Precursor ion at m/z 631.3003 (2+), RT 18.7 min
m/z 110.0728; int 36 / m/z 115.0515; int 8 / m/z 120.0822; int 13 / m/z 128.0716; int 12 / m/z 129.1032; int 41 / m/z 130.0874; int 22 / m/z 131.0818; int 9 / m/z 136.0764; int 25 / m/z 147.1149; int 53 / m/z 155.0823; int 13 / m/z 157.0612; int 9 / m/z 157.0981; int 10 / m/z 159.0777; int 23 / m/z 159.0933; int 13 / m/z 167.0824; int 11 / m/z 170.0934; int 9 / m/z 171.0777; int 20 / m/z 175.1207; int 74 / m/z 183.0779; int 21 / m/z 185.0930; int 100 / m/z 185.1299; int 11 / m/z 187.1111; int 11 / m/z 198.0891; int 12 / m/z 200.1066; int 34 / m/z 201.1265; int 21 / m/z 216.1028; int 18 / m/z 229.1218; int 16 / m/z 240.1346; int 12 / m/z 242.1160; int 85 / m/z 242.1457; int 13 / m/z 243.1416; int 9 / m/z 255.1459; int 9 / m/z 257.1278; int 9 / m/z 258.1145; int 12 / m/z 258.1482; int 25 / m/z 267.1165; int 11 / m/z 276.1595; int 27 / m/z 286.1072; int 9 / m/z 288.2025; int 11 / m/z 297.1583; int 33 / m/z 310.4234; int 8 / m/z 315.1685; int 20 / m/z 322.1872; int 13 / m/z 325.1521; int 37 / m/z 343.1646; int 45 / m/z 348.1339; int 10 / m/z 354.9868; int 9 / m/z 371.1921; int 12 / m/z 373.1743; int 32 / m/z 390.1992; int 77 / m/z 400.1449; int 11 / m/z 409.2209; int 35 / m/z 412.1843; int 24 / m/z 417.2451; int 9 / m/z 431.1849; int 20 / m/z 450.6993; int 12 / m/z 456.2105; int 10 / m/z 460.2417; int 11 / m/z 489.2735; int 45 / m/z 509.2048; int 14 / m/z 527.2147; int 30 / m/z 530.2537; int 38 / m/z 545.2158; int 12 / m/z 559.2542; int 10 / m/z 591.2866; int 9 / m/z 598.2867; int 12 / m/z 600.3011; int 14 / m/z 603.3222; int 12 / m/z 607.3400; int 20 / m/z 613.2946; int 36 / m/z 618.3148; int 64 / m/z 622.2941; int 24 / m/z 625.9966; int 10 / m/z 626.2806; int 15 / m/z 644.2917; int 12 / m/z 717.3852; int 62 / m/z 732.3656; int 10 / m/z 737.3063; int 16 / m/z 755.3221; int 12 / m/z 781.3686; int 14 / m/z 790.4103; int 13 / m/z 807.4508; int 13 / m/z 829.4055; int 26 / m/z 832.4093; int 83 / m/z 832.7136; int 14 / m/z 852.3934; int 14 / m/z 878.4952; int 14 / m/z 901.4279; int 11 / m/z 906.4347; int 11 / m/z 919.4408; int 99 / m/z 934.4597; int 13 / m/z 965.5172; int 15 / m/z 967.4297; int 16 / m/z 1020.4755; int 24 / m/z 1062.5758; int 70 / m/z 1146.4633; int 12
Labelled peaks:
m/z 147.1149: y(1) +K
m/z 276.1595: y(2) +E
m/z 390.1992: y(3) +N
m/z 489.2735: y(4) +V
m/z 618.3148: y(5) +E
m/z 717.3852: y(6) +V
m/z 832.4093: y(7) +D
m/z 919.4408: y(8) +S
m/z 1020.4755: y(9) +T
m/z 128.0716: b(1) +[Formyl]-V
m/z 185.0930: b(2) +G
m/z 242.1160: b(3) +G
m/z 343.1646: b(4) +T
m/z 545.2158: b(6) +SD
m/z 644.2917: b(7) +V
m/z 129.1032: y(1)-18
m/z 130.0874: y(1)-17
m/z 258.1482: y(2)-18
m/z 373.1743: y(3)-17
m/z 600.3011: y(5)-18
m/z 901.4279: y(8)-18
m/z 530.2537: y(10)-18^2
m/z 559.2542: y(11)-17^2
m/z 167.0824: b(2)-18
m/z 325.1521: b(4)-18
m/z 412.1843: b(5)-18
m/z 527.2147: b(6)-18
m/z 626.2806: b(7)-18
m/z 755.3221: b(8)-18
m/z 157.0981: a(2)
m/z 315.1685: a(4)
m/z 622.2941: parent-18^2
m/z 115.0515: int GG
m/z 131.0818: int GT-28
m/z 159.0777: int GT
m/z 201.1265: int VE-28
m/z 229.1218: int VE
Candidates:
1. [Formyl]-VGGTSDVEVNEK | 0.90
Elemental formula: C51H84N14O23; Calculated monoisotopic mass: 1260.5834 Da; Precursor mass error: +2.1 ppm; Share of listed intensity explained: 56%; Bond coverage: 11 of 11; Protein match: 60 kDa heat shock protein, mitochondrial (HSPD1, P10809); Position in protein: 406-417; Residues the ladder does not order: none

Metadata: The sample derives from Homo sapiens. Experimental condition: strain: LNCaP; material: cells; health: prostate cancer; genotype: overexpression of Flag-VDAC1; treatment: anti-Flag pull-down of VDAC1; extract: anti-Flag immunoprecipitate, gel bands. Cleaved with trypsin. Mass spectrometer Q Exactive HF, fragmentation HCD.